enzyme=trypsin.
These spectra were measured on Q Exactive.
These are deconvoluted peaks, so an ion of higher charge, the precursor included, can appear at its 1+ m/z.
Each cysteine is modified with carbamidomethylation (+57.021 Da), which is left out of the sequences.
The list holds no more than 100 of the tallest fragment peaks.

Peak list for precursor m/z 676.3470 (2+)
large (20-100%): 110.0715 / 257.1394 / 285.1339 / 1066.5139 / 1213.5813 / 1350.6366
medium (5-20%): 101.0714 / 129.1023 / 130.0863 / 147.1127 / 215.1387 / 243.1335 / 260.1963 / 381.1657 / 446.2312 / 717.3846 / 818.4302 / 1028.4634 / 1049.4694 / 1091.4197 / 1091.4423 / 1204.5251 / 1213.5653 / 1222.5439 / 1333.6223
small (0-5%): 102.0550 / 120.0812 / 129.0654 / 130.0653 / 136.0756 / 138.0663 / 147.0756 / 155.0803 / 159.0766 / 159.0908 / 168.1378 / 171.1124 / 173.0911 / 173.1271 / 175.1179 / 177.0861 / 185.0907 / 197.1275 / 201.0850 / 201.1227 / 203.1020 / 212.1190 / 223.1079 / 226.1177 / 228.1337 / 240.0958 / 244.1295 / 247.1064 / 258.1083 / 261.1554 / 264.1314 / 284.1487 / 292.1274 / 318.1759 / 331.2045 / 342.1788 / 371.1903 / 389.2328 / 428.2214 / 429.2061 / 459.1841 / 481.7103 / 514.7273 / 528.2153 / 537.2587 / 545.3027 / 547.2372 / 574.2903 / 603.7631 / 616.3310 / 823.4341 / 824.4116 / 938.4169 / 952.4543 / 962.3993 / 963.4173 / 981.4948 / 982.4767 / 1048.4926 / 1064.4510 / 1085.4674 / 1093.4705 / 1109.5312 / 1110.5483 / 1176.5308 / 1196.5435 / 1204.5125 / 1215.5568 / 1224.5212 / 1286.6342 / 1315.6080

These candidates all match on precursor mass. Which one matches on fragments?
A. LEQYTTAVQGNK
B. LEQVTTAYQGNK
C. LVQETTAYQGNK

Answer: A
b and y ions matched: 11 for A, 7 for B and 4 for C.

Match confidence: 99%
What each peak is:
* 101.0714 = Q immonium
* 102.0550 = E immonium
* 129.1023 = y1-H2O
* 130.0863 = y1-NH3
* 136.0756 = Y immonium
* 147.1127 = y1
* 215.1387 = a2
* 243.1335 = b2
* 244.1295 = y2-NH3
* 261.1554 = y2
* 318.1759 = y3
* 371.1903 = b3
* 428.2214 = y4-H2O
* 429.2061 = y4-NH3
* 446.2312 = y4
* 545.3027 = y5
* 616.3310 = y6
* 717.3846 = y7
* 818.4302 = y8
* 981.4948 = y9